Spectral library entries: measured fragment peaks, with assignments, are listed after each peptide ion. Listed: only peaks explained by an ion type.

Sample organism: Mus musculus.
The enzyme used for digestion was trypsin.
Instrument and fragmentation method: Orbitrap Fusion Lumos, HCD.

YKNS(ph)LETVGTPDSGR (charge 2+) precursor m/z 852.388
158.092 9 y1-NH3
175.119 23 y1
258.145 16 internal TVG
275.139 11 b2-NH3
292.166 38 b2
319.173 100 y3
406.209 22 b3
531.254 70 y5
588.312 11 b5-H3PO4
632.301 21 y6
671.313 13 y7-H2O
689.323 96 y7
788.392 43 y8
803.402 19 parent-H3PO4^2
889.439 76 y9
1000.475 20 y10-H2O
1018.483 50 y10
1113.545 11 y11-H2O
1131.556 27 y11
1200.588 42 y12-H3PO4
1314.627 54 y13-H3PO4
1315.628 75 y13-H3PO4 isotope
Estimated probability: 0.99

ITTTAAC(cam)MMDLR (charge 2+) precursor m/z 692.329
155.082 10 internal TA-H2O
173.092 11 internal TA
175.119 65 y1
185.092 31 internal TT-H2O
187.144 46 a2
197.128 35 b2-H2O
203.103 14 internal TT
215.139 28 b2
288.204 100 y2
298.178 14 b3-H2O
534.269 12 y4
665.315 22 y5
825.348 56 y6
896.380 92 y7
967.417 71 y8
1068.463 43 y9
1169.510 44 y10
1170.513 50 y10 isotope
1270.572 15 y11
Estimated probability: 0.99